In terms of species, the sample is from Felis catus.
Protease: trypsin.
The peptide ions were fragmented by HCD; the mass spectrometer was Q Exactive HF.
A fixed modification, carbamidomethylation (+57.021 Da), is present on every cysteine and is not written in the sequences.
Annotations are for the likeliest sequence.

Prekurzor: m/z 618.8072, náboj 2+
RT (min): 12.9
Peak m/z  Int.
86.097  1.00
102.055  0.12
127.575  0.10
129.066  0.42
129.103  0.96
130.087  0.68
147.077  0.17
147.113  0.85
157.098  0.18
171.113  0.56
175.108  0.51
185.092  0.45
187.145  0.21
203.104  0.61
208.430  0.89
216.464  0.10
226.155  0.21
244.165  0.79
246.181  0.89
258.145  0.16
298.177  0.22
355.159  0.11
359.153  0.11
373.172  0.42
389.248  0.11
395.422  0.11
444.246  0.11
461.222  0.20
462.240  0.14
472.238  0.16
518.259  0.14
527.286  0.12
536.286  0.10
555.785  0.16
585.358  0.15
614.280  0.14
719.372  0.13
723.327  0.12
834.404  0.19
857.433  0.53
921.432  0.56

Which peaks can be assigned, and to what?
[(147.113, "y1"), (244.165, "y2"), (462.240, "y4"), (719.372, "y6"), (834.404, "y7"), (921.432, "y8"), (461.222, "y8^2"), (203.104, "b2"), (129.103, "y1-H2O"), (130.087, "y1-NH3"), (226.155, "y2-H2O"), (527.286, "y5-CH4SO"), (857.433, "y8-CH4SO"), (185.092, "b2-H2O"), (298.177, "b3-H2O"), (175.108, "a2"), (258.145, "int KE"), (355.159, "int DKE-H2O"), (373.172, "int DKE"), (444.246, "int ISDK"), (86.097, "L/I immonium"), (102.055, "E immonium")]

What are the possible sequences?
TTISDKEAM[Oxidation]PK
Confidence: 0.99
Competing matches: none in contention

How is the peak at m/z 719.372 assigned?
m/z 719.372 is y6: the last 6 residues (KEAMPK), charge 1+.

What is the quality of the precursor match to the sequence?
The calculated m/z comes out at 618.8107, for an error of -5.6 ppm.